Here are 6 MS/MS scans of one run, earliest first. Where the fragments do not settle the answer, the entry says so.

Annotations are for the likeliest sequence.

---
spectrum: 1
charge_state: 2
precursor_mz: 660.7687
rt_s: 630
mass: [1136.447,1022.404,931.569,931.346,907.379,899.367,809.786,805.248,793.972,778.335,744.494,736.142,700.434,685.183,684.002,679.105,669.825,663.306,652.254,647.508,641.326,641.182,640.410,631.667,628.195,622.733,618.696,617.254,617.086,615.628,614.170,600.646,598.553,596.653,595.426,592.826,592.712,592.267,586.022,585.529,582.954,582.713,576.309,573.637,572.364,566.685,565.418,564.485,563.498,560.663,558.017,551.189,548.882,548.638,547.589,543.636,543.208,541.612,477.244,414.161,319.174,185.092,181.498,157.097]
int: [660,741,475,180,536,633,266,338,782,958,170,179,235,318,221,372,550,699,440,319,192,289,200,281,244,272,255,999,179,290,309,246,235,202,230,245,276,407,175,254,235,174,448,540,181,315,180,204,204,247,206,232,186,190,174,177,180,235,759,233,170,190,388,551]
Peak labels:
319.174	y3+ +GSR
477.244	y5+ +GT
592.267	y6+ +N(+0.98)
663.306	y7+ +A
778.335	y8+ +D
907.379	y9+ +E
1022.404	y10+ +D
1136.447	y11+ +N
617.254	y12++ +P
185.092	b2+ +SP
414.161	b4+ +ND
543.208	b5+ +E
157.097	a2+
652.254	prec-NH3++
Candidate: SPNDEDAN(+0.98)GTGSR
ID confidence: very strong
Mods: deamidation on N8
Elemental formula: C49H77N17O26
Error: +0.2 ppm
Matched intensity: 35%
Bond coverage: 9 of 12
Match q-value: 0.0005
Stretches of unproven order: G9-T10, G11-R13

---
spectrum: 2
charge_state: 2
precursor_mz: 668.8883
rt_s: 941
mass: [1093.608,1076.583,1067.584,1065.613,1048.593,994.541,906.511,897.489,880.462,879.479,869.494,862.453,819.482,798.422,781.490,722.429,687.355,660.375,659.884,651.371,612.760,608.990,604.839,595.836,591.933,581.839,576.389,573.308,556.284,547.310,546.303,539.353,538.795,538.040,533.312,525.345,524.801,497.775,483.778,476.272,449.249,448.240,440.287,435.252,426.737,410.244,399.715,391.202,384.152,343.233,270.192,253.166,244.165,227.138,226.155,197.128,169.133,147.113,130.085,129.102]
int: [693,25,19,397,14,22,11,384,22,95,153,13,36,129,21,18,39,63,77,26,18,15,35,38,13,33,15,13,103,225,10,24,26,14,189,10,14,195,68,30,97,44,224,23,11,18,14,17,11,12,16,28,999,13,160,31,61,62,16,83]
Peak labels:
147.113	y1+ +K
244.165	y2+ +P
343.233	y3+ +V
440.287	y4+ +P
539.353	y5+ +V
781.490	y7+ +NK
1067.584	y10+ +GNN(+0.98)
270.192	b2+ +LR
556.284	b5+ +GNN(+0.98)
798.422	b7+ +NK
399.715	b7++
897.489	b8+ +V
449.249	b8++
994.541	b9+ +P
497.775	b9++
1093.608	b10+ +V
547.310	b10++
595.836	b11++ +P
129.102	y1-H2O+
130.085	y1-NH3+
226.155	y2-H2O+
227.138	y2-NH3+
253.166	b2-NH3+
391.202	b7-NH3++
879.479	b8-H2O+
880.462	b8-NH3+
1076.583	b10-NH3+
538.795	b10-NH3++
869.494	a8+
1065.613	a10+
659.884	prec-H2O++
660.375	prec-NH3++
169.133	internal VP-CO
197.128	internal VP
Candidate: LRGNN(+0.98)NKVPVPK
ID confidence: strong
Not ruled out: LRGN(+0.98)NNKVPVPK (very weak)
Too few site-determining ions to place the modification firmly.
Mods: deamidation on N5
Elemental formula: C58H101N19O17
Error: -0.2 ppm
Matched intensity: 86%
Bond coverage: 7 of 11
Stretches of unproven order: L1-R2, G3-N5, N6-K7

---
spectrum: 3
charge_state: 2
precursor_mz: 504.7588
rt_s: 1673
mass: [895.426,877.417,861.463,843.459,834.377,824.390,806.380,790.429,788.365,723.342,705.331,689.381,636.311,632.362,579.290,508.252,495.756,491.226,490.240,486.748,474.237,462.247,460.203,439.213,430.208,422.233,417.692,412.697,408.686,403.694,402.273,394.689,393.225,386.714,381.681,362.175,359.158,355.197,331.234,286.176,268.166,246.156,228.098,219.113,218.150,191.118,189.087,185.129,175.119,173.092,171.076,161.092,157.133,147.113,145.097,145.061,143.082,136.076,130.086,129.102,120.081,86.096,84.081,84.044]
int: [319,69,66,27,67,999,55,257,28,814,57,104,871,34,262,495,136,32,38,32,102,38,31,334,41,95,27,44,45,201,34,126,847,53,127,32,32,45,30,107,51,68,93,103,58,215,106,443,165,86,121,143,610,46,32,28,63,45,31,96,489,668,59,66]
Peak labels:
175.119	y1+ +R
246.156	y2+ +A
393.225	y3+ +F
508.252	y4+ +N(+0.98)
579.290	y5+ +A
636.311	y6+ +G
723.342	y7+ +S
362.175	y7++
824.390	y8+ +T
412.697	y8++
895.426	y9+ +A
185.129	b2+ +LA
286.176	b3+ +T
490.240	y4-H2O+
491.226	y4-NH3+
705.331	y7-H2O+
806.380	y8-H2O+
403.694	y8-H2O++
877.417	y9-H2O+
439.213	y9-H2O++
268.166	b3-H2O+
355.197	b4-H2O+
157.133	a2+
495.756	prec-H2O++
145.061	internal SG
145.097	internal AT-CO
161.092	internal TS-CO
171.076	internal TS-H2O
173.092	internal AT
189.087	internal TS
191.118	internal FA-CO
219.113	internal FA
86.096	Imm-L/I
120.081	Imm-F
Candidate: LATSGAN(+0.98)FAR
ID confidence: very strong
Mods: deamidation on N7
Elemental formula: C43H69N13O15
Error: -0.6 ppm
Matched intensity: 82%
Bond coverage: 9 of 9
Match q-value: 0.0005
Stretches of unproven order: none

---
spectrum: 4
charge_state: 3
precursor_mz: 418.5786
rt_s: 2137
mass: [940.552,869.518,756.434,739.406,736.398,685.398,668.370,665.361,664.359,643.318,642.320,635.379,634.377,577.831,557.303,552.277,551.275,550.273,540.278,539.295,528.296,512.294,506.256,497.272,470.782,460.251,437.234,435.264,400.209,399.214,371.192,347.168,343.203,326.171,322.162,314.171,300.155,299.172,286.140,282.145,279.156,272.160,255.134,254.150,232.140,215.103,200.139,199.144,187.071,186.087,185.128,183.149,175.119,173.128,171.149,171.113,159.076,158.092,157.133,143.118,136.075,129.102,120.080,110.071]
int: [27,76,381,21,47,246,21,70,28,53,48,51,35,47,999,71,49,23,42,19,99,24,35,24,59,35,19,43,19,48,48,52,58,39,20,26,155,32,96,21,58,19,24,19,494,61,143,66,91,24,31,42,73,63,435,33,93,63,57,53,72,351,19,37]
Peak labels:
175.119	y1+ +R
232.140	y2+ +G
347.168	y3+ +D
460.251	y4+ +I
557.303	y5+ +P
279.156	y5++
685.398	y6+ +K
343.203	y6++
756.434	y7+ +A
869.518	y8+ +L
435.264	y8++
940.552	y9+ +A
470.782	y9++
528.296	y10++ +N(+0.98)
577.831	y11++ +V
199.144	b2+ +VV
314.171	b3+ +N(+0.98)
158.092	y1-NH3+
539.295	y5-H2O+
540.278	y5-NH3+
668.370	y6-NH3+
739.406	y7-NH3+
171.149	a2+
157.133	internal AL-CO
159.076	internal N(+0.98)A-CO
185.128	internal AL
187.071	internal N(+0.98)A
200.139	internal AK
215.103	internal VN(+0.98)
286.140	internal VN(+0.98)A
300.155	internal N(+0.98)AL
326.171	internal PID
371.192	internal N(+0.98)ALA
Candidate: VVN(+0.98)ALAKPIDGR
ID confidence: very strong
Mods: deamidation on N3
Elemental formula: C55H96N16O17
Error: +0.0 ppm
Matched intensity: 74%
Bond coverage: 11 of 11
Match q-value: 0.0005
Stretches of unproven order: none

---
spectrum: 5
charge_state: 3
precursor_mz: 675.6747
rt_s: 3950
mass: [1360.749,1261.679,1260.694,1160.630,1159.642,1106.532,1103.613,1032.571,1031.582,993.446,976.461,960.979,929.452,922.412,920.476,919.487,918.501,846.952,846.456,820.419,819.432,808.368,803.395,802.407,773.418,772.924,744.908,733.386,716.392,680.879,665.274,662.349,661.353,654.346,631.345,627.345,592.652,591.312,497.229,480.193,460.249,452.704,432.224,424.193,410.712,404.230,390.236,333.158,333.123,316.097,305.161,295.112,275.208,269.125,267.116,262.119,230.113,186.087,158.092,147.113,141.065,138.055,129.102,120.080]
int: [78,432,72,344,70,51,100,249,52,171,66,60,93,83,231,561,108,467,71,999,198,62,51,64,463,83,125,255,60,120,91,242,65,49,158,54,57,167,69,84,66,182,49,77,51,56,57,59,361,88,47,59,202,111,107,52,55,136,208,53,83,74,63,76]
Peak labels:
147.113	y1+ +K
275.208	y2+ +K
390.236	y3+ +N(+0.98)
591.312	y5+ +SN
662.349	y6+ +A
733.386	y7+ +A
820.419	y8+ +S
410.712	y8++
919.487	y9+ +V
460.249	y9++
1032.571	y10+ +L
1103.613	y11+ +A
1160.630	y12+ +G
1261.679	y13+ +T
631.345	y13++
1360.749	y14+ +V
680.879	y14++
716.392	y15++ +A
744.908	y16++ +G
773.418	y17++ +G
846.952	y18++ +F
920.476	y19++ +M(+15.99)
186.087	b2+ +NA
333.123	b3+ +M(+15.99)
480.193	b4+ +F
665.274	b7+ +GGA
922.412	b10+ +VTG
993.446	b11+ +A
1106.532	b12+ +L
129.102	y1-H2O+
802.407	y8-H2O+
803.395	y8-NH3+
269.125	b3-CH4SO+
316.097	b3-NH3+
929.452	b11-CH4SO+
158.092	a2+
654.346	prec-CH4SO+++
230.113	internal TGA
262.119	internal FGG
267.116	internal M(+15.99)F-CO
295.112	internal M(+15.99)F
333.158	internal FGGA
120.080	Imm-F
Candidate: NAM(+15.99)FGGAVTGALVSAASNN(+0.98)KK
ID confidence: strong
Mods: oxidation on M3 and deamidation on N19
Elemental formula: C85H141N25O30S
Error: +1.3 ppm
Matched intensity: 82%
Bond coverage: 18 of 20
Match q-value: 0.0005
Stretches of unproven order: N1-A2, S17-N18

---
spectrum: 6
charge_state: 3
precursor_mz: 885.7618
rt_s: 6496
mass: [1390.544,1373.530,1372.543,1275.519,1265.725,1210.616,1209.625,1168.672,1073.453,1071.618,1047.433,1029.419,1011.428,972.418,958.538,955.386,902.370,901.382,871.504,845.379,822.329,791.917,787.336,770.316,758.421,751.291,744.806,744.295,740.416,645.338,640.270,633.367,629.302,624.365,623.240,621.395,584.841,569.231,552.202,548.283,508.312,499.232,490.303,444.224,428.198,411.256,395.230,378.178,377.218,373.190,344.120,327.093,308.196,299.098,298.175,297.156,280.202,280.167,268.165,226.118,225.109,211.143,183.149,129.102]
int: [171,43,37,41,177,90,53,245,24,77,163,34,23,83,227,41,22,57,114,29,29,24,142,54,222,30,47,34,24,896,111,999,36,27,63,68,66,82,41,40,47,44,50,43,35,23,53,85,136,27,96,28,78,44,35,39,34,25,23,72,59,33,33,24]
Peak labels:
378.178	y3+ +C(+57.02)AK
548.283	y5+ +GL
645.338	y6+ +P
758.421	y7+ +L
871.504	y8+ +L
958.538	y9+ +S
1071.618	y10+ +L
1168.672	y11+ +P
584.841	y11++
1265.725	y12+ +P
633.367	y12++
791.917	y15++ +DSD
344.120	b4+
569.231	b6+ +PQ
640.270	b7+ +A
787.336	b8+ +F
901.382	b9+ +N
972.418	b10+ +A
1073.453	b11+ +T
1275.519	b13+ +DS
1390.544	b14+ +D
129.102	y1-H2O+
624.365	y12-H2O++
327.093	b4-NH3+
552.202	b6-NH3+
623.240	b7-NH3+
770.316	b8-NH3+
955.386	b10-NH3+
1372.543	b14-H2O+
1373.530	b14-NH3+
183.149	internal PL-CO
211.143	internal PL
226.118	internal PQ
268.165	internal LPG
280.167	internal PLS-H2O
297.156	internal PQA
298.175	internal PLS
308.196	internal PPL
395.230	internal PPLS
411.256	internal PLSL
428.198	internal PGLC(+57.02)
444.224	internal PQAF
499.232	internal PGLC(+57.02)A
508.312	internal PPLSL
621.395	internal PPLSLL
629.302	internal PQAFNA
Candidate: N(+0.98)GGNPQAFNATDSDPPLSLLPGLC(+57.02)AK
ID confidence: weak
Not ruled out: NGGN(+0.98)PQAFNATDSDPPLSLLPGLC(+57.02)AK (very weak)
Too few site-determining ions to place the modification firmly.

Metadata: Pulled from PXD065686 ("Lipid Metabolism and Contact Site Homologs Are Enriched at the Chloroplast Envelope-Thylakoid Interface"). Taxonomy: Lathyrus oleraceus. The sample: material: chloroplast membrane fraction; extract: sucrose gradient membrane fraction, in-gel tryptic digest. The enzyme used for digestion was trypsin. Spectra were acquired on Orbitrap Eclipse.